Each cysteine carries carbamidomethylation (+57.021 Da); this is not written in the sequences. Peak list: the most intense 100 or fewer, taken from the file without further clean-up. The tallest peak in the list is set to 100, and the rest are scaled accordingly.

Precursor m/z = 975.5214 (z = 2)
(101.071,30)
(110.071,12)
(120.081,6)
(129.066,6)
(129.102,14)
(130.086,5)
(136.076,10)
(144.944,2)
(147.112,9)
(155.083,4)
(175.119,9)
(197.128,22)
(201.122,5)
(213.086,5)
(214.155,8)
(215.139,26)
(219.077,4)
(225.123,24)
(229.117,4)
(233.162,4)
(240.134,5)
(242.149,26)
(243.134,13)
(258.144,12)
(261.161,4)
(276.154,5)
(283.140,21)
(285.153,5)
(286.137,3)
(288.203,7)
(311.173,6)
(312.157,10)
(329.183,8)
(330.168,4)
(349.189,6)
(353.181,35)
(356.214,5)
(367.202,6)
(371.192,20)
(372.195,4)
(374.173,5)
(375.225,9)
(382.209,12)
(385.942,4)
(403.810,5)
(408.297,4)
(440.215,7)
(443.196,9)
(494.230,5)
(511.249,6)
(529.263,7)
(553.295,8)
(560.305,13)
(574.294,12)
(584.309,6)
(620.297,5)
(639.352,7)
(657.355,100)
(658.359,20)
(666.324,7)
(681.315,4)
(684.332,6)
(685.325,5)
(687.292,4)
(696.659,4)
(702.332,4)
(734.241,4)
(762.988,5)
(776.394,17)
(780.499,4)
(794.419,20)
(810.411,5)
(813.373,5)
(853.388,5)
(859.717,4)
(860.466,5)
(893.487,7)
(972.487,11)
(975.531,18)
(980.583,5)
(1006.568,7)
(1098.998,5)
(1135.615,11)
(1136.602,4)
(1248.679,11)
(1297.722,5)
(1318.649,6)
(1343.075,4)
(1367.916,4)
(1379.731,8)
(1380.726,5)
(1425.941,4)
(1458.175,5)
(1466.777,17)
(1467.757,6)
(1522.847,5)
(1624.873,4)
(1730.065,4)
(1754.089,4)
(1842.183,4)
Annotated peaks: 147.112 is y1 | 276.154 is y2 | 375.225 is y3 | 560.305 is y5 | 657.355 is y6 | 794.419 is y7 | 893.487 is y8 | 1006.568 is y9 | 1135.615 is y10 | 1248.679 is y11 | 1379.731 is y12 | 1466.777 is y13 | 243.134 is b2 | 371.192 is b3 | 129.102 is y1-H2O | 130.086 is y1-NH3 | 258.144 is y2-H2O | 639.352 is y6-H2O | 776.394 is y7-H2O | 225.123 is b2-H2O | 353.181 is b3-H2O | 553.295 is b5-H2O | 684.332 is b6-H2O | 685.325 is b6-NH3 | 215.139 is a2 | 155.083 is int(PG) | 201.122 is int(LS) | 214.155 is int(LQ-CO) | 229.117 is int(VE) | 242.149 is int(LQ) | 283.140 is int(PGQ) | 285.153 is int(GQV) | 311.173 is int(QLS-H2O) | 329.183 is int(QLS) | 374.173 is int(MLE) | 382.209 is int(PGQV) | 511.249 is int(PGQVE) | 101.071 is imm. Q | 110.071 is imm. H | 372.195 is b3 isotope | 658.359 is y6 isotope | 1380.726 is y12 isotope
Top candidate: ELQLSMLEIVHPGQVEK
Match probability: 99%
PTMs: none | Molecular formula: C86H144N22O27S | Theoretical neutral mass: 1949.0292 Da | Precursor error: -0.5 ppm | Backbone bonds with an ion: 14 of 16 | Neutral mass: 1949.028 Da | Order not shown by the fragments: E1-L2, G13-Q14

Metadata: Sample details: run type: standard. Peptide fragmentation: HCD. Source: synthetic peptides.